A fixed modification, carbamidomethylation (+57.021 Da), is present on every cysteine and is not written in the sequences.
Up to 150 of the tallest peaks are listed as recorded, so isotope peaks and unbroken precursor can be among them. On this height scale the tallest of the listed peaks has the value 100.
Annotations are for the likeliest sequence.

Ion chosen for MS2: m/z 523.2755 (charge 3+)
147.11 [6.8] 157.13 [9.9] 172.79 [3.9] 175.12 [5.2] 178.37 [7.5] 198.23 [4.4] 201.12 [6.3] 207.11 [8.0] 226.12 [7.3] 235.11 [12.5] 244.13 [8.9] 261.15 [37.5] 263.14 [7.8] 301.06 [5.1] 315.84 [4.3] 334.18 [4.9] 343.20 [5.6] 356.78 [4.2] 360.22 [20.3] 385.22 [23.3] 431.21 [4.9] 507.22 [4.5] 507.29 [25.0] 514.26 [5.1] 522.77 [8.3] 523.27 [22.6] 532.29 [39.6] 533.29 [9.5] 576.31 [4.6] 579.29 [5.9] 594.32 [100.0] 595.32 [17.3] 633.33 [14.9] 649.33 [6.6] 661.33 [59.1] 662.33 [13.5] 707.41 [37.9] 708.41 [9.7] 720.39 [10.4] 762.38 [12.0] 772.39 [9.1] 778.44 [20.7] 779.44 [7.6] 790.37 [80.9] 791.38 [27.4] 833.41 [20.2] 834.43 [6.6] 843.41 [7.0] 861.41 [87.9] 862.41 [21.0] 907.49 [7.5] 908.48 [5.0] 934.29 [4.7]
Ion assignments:
147.11,y1
261.15,y2
360.22,y3
507.29,y4
594.32,y5
707.41,y6
778.44,y7
907.49,y8
385.22,b3
532.29,b4
661.33,b5
790.37,b6
861.41,b7
431.21,b7 2+
244.13,y2-NH3
343.20,y3-NH3
576.31,y5-H2O
633.33,a5
762.38,a6
833.41,a7
523.27,prec 3+
201.12,internal IS
207.11,internal SF-CO
235.11,internal SF
334.18,internal SFV
533.29,b4 M+1
595.32,y5 M+1
662.33,b5 M+1
708.41,y6 M+1
779.44,y7 M+1
791.38,b6 M+1
862.41,b7 M+1
Likeliest peptide: RVEFEEAISFVNK
Estimated confidence: near certain, 99%
Other candidates: none in contention
Modifications: none; Chemical formula: C71H110N18O22; Precursor error: +0.3 ppm; Measured neutral mass: 1566.805 Da

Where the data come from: The sample is from Arabidopsis thaliana. Enzyme: trypsin.